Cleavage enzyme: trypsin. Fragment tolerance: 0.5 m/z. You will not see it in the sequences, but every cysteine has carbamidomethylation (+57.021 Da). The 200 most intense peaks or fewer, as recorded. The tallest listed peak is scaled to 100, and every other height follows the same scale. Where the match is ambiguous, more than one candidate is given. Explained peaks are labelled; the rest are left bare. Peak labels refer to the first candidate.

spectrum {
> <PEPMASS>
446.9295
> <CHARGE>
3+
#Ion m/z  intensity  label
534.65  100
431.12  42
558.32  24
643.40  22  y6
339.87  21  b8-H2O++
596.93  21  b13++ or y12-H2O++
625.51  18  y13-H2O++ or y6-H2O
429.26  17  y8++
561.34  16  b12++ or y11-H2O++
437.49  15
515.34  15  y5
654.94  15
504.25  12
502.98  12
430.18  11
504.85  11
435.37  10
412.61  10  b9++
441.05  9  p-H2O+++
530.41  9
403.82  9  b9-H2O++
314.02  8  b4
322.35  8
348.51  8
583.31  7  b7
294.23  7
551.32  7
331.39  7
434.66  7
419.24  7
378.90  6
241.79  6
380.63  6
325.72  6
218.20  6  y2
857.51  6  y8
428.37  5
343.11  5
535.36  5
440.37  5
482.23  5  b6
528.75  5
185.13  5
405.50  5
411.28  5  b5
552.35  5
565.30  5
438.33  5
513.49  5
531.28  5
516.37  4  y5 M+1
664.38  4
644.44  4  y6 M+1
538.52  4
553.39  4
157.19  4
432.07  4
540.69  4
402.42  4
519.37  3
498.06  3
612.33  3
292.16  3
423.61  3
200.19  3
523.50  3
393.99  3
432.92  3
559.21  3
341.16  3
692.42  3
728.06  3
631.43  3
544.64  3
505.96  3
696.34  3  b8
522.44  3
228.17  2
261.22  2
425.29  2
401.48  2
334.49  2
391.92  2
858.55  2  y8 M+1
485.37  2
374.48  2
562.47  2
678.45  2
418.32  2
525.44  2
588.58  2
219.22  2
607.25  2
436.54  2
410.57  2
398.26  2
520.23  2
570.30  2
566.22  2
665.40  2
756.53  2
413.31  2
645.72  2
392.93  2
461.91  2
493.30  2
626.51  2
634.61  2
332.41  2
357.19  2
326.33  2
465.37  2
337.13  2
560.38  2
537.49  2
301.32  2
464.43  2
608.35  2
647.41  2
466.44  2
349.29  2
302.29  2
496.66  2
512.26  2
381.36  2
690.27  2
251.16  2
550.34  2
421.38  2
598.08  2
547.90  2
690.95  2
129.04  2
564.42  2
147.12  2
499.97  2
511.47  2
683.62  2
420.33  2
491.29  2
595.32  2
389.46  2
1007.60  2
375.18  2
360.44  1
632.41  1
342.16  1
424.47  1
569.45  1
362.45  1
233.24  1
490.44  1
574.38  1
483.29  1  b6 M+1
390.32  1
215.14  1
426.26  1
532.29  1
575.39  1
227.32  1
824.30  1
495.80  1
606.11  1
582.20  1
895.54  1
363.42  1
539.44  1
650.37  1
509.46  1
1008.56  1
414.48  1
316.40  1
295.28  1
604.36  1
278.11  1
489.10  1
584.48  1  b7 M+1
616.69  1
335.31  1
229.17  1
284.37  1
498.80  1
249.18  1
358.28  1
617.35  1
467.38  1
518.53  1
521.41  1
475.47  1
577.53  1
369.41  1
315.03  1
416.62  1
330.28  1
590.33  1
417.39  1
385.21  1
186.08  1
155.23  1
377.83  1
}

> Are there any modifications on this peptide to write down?
No reportable modification.

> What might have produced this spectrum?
{"AGANPATIQAILAK": "secure, 99%"}